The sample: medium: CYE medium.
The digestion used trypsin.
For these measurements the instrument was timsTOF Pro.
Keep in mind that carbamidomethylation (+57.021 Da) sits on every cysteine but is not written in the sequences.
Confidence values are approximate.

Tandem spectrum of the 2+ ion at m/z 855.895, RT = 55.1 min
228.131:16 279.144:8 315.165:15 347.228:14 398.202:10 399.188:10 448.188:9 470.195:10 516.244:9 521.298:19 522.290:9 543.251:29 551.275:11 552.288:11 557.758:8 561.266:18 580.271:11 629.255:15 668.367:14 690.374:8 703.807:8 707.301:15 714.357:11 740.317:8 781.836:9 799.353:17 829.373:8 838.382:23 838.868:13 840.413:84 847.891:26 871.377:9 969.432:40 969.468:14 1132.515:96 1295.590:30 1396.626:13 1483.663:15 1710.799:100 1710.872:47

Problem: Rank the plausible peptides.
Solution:
#1 INSTYYEGDFSSLSK | 0.99

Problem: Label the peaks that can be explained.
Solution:
b2: 228.13
b3: 315.17
y3: 347.23
b4-H2O: 398.20
b4-NH3: 399.19
y5: 521.30
y10-H2O^2+: 557.76
b5-H2O: 561.27
y6: 668.37
y14^2+: 799.35
y8: 840.41
b7: 871.38
y9: 969.47
y10: 1132.52
y11: 1295.59
y12: 1396.63
y13: 1483.66

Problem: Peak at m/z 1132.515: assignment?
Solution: The peak at m/z 1132.515 is the ion y10, which here means the last 10 residues (YEGDFSSLSK), charge 1+.